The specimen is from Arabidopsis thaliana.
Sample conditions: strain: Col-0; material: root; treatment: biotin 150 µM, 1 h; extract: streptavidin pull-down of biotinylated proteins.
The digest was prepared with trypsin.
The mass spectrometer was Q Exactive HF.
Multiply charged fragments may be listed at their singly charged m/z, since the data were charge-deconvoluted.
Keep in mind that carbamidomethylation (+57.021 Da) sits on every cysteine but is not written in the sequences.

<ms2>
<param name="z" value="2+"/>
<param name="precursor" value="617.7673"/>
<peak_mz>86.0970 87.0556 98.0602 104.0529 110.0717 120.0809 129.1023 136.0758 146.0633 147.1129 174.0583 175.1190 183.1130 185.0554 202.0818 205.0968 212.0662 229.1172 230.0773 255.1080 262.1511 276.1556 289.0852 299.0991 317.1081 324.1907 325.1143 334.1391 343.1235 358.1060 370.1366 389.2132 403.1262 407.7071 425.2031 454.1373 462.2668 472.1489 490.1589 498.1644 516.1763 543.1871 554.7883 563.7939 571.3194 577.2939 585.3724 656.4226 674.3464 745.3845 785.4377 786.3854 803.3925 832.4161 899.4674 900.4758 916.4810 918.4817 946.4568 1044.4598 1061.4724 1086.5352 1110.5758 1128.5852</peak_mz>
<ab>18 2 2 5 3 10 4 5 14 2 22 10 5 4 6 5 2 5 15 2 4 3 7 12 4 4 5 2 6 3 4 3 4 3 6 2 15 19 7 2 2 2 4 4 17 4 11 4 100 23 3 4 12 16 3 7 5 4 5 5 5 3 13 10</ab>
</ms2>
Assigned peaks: y6 674.3464; y7 745.3845; b1 174.0583; b4-H2O 472.1489; L/I immonium 86.0970; y8 832.4161; int DN 230.0773; y4 462.2668; a1 146.0633; int DNS-H2O 299.0991; y1 175.1190; b4 490.1589; b2 289.0852; int NS 202.0818; M immonium 104.0529; y9 946.4568; y10-NH3 1044.4598; y5 577.2939; int DNS 317.1081; y2 262.1511; b3 403.1262; y8-H2O++ 407.7071; N immonium 87.0556; b5-H2O 543.1871
Peptide call: [Acetyl]-MDNSAPDSLSR
Certainty: 99%
PTMs: acetylation on the N-terminus
Elemental formula: C48H79N15O21S
Calculated monoisotopic mass: 1233.5296 Da
Bond coverage: 9 of 10